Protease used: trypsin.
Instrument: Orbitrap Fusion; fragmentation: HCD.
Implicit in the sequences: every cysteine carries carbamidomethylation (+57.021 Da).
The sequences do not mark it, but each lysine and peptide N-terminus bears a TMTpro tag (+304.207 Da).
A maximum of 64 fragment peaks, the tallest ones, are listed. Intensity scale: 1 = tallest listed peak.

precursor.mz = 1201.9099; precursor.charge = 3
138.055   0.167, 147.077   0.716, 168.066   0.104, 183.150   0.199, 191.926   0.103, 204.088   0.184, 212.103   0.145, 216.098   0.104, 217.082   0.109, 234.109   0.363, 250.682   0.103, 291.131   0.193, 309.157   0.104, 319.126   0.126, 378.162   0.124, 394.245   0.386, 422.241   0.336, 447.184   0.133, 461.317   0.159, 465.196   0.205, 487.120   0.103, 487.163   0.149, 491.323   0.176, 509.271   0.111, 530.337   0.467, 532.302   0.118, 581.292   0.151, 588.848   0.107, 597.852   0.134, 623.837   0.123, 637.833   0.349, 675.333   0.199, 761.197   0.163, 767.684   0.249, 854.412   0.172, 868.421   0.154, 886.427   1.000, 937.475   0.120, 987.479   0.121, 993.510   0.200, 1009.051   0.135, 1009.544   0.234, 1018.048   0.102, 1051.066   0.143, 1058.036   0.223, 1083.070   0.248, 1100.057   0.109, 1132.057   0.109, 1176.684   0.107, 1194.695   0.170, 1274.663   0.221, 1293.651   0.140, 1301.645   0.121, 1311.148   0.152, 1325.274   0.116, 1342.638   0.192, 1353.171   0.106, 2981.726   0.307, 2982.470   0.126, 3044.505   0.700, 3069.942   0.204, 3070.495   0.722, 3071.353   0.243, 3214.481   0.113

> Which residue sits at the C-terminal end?
Glutamine, Q.

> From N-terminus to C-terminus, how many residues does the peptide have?
Its length is 32 residues.

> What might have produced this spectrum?
1. RS(ph)PEHLGLPQSQSALEM(ox)PNGSTPGGPISSGSQ | 99%

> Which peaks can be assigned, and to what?
y10 = 886.427 | y1 = 147.077 | b2-H3PO4 = 530.337 | y2 = 234.109 | b8++ = 637.833 | internal-PGGPI = 422.241 | b16-H3PO4++ 13C = 1009.544 | b16++ = 1058.036 | b8 = 1274.663 | y5 = 465.196 | b15++ = 993.510 | y7 = 675.333 | y3 = 291.131 | y15 = 1342.638 | b4 = 854.412 | b1 = 461.317 | y10-H2O = 868.421 | b7++ = 581.292 | internal-PN = 212.103 | b16-H3PO4++ = 1009.051 | y5-H2O = 447.184 | internal-SSGS = 319.126 | y4 = 378.162 | y11 = 987.479 | b7-H3PO4++ = 532.302 | internal-PGGPIS = 509.271 | y2-NH3 = 217.082 | b8-H3PO4 = 1176.684 | b8-H3PO4++ = 588.848 | internal-PGGP = 309.157 | y2-H2O = 216.098